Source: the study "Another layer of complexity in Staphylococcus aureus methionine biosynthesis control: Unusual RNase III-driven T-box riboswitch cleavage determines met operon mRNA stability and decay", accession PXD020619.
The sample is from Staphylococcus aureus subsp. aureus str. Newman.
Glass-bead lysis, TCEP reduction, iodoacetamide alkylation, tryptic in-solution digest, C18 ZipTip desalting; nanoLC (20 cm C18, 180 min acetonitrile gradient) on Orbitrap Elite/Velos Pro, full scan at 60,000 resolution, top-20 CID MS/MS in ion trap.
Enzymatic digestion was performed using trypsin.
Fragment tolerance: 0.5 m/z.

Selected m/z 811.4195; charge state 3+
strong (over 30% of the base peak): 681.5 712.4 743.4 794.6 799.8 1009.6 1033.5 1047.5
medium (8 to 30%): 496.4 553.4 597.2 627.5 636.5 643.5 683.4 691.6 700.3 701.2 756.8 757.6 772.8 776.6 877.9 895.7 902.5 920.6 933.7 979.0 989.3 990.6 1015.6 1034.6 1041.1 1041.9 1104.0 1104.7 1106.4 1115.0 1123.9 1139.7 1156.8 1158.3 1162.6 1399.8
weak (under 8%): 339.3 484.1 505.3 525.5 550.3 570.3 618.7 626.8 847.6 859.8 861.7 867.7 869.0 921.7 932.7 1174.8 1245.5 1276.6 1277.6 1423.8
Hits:
  VSFTDEQLIENFNTLQDVLAK(+8.01) | 99%
Modified residues: a heavy SILAC label on K21
Elemental formula: C102[13C]6H170N24[15N]2O37
Calculated mass: 2431.2362 Da
Backbone bonds with an ion: 14 of 20
Organism: Staphylococcus aureus
Observed mass: 2431.237 Da
Peak labels: 1033.5: b9; 794.6: y7; 1009.6: y9; 712.4: b12 2+; 681.5: y6; 1047.5: b18 2+; 920.6: b8; 756.8: y13 2+; 700.3: y12 2+; 1041.1: y18-H2O 2+; 691.6: y12-H2O 2+; 1015.6: b9-H2O; 895.7: y8; 1104.0: b19 2+; 553.4: y5; 1139.7: b20 2+ or y10-NH3; 989.3: b17-H2O 2+; 1034.6: b9 isotope; 1162.6: b10; 990.6: y17-H2O 2+; 877.9: y15 2+; 902.5: b8-H2O; 1156.8: y10; 776.6: y7-H2O; 1123.9: y19 2+; 1399.8: y12; 1158.3: y20-H2O 2+; 339.3: y3; 550.3: b5; 1276.6: b11; 1277.6: b11 isotope; 921.7: b8 isotope; 1423.8: b12; 867.7: b15-H2O 2+